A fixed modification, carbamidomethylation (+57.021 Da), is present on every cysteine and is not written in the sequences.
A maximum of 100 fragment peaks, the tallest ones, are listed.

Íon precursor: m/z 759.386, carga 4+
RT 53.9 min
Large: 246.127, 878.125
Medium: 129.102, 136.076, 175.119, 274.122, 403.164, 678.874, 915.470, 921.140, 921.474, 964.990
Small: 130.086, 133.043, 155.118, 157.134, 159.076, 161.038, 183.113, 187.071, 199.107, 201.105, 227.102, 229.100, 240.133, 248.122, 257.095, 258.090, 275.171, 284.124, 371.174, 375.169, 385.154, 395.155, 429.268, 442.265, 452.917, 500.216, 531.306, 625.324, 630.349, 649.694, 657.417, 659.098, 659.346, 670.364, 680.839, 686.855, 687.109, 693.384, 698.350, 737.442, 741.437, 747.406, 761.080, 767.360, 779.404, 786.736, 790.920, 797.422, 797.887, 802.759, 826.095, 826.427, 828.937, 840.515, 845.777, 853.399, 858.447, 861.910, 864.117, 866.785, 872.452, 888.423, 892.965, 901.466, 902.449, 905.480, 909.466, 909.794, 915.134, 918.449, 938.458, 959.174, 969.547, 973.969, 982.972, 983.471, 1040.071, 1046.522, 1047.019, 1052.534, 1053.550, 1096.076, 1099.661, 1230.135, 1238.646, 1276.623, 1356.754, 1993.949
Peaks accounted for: {"y1 +R": 175.119, "y6": 657.417, "y8++ +VT": 429.268, "y10 +LE": 1099.661, "y11++ +C": 630.349, "y12 +P": 1356.754, "y12++": 678.874, "y12+++": 452.917, "y13++ +H": 747.406, "y14++ +S": 790.920, "y18+++": 693.384, "y22+++": 802.759, "y23+++ +E": 845.777, "y24+++ +P": 878.125, "y25+++ +E": 921.140, "b2 +CL": 274.122, "b3 +E": 403.164, "b4 +P": 500.216, "b16++": 888.423, "y7-NH3": 741.437, "y8-NH3": 840.515, "y9-NH3": 969.547, "y12-NH3++": 670.364, "b3-H2O": 385.154, "a1": 133.043, "a2": 246.127, "a3": 375.169, "internal-EG-CO": 159.076, "internal-EG": 187.071, "internal-EP-CO": 199.107, "internal-EP": 227.102, "internal-PC": 258.090, "internal-PEG": 284.124, "internal-PCL": 371.174, "y25+++ M+1": 921.474}
Assignment: CLEPEGAAELRLDSHPCLEVTAAALRR
Estimated probability: 99%
Chemical formula: C127H212N40O42S2 | Source protein: Aminopeptidase B (RNPEP, Q9H4A4) | Protein positions: 69-95 | Residues the ladder does not order: C1-L2, G6-E9, L10-D13, L18-E19, V20-T21, A22-R26

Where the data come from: Sample: Homo sapiens. Protein digestion was performed with trypsin. The peptide ions were fragmented by HCD.